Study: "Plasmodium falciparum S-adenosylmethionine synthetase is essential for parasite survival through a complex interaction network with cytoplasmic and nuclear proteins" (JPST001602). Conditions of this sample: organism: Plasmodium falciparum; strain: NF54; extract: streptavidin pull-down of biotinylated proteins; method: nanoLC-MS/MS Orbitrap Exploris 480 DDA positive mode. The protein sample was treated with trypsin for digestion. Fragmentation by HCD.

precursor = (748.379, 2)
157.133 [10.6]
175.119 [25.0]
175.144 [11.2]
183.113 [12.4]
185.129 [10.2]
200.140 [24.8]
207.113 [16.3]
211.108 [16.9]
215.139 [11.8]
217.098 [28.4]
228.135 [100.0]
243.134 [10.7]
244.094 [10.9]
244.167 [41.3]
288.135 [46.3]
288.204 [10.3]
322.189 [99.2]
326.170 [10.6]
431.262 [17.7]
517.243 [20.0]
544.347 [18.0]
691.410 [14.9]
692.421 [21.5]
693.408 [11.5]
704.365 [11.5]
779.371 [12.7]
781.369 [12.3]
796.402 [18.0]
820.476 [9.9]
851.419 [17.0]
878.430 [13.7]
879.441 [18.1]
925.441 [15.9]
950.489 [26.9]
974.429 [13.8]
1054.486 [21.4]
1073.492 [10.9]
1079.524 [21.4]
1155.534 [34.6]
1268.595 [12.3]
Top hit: INITEEGMNYLAK [90%]
Mods: none; Elemental formula: C65H106N16O22S; Theoretical neutral mass: 1494.7388 Da; Bonds covered: 5 of 12; Measured neutral mass: 1494.743 Da
Peaks accounted for: 200.140 -> a2, 211.108 -> b2-NH3, 228.135 -> b2, 779.371 -> y7-NH3, 796.402 -> y7, 925.441 -> y8, 1054.486 -> y9, 1155.534 -> y10